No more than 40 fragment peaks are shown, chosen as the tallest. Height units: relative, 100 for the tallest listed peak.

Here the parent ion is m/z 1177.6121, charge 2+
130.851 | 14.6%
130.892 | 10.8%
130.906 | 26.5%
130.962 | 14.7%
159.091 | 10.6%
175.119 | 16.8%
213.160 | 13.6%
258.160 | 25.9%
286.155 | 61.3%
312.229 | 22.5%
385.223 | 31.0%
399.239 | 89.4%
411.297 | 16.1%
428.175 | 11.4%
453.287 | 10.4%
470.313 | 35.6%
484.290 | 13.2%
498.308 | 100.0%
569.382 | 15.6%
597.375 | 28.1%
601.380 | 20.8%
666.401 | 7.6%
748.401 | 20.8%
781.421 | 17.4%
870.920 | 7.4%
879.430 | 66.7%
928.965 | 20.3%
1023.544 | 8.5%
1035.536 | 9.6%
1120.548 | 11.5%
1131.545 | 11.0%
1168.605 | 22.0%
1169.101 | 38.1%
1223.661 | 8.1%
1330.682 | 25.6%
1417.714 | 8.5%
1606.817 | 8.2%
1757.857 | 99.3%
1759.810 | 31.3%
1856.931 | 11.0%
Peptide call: WVLVVPENSPITCAEDLQGKR
Match confidence: 90%
Mods: none | Formula: C104H168N28O32S | Mass error: -0.2 ppm | Explained intensity: 75% | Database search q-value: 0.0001 | From protein: ATP phosphoribosyltransferase (hisG, B2UR48)
Fragment matches: y1 at 175.119; y5 at 601.380; y10 at 1120.548; y12 at 1330.682; y13 at 1417.714; y16 at 1757.857; y16²⁺ at 879.430; y17 at 1856.931; y17²⁺ at 928.965; b2 at 286.155; b3 at 399.239; b4 at 498.308; b5 at 597.375; y16-NH3²⁺ at 870.920; a2 at 258.160; a4 at 470.313; a5 at 569.382; p-H2O²⁺ at 1168.605; p-NH3²⁺ at 1169.101; internal VL at 213.160; internal VLV at 312.229; internal VLVV at 411.297; imm. W at 159.091

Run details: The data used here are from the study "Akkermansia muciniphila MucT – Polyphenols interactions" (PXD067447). Organism of origin: Akkermansia muciniphila ATCC BAA-835. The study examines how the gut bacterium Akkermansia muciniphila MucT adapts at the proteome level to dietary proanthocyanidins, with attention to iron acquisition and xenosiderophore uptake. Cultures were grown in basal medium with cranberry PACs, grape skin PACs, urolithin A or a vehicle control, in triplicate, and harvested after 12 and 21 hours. Peptides were produced with trypsin as the protease. Acquisition: HCD on Orbitrap Exploris 480.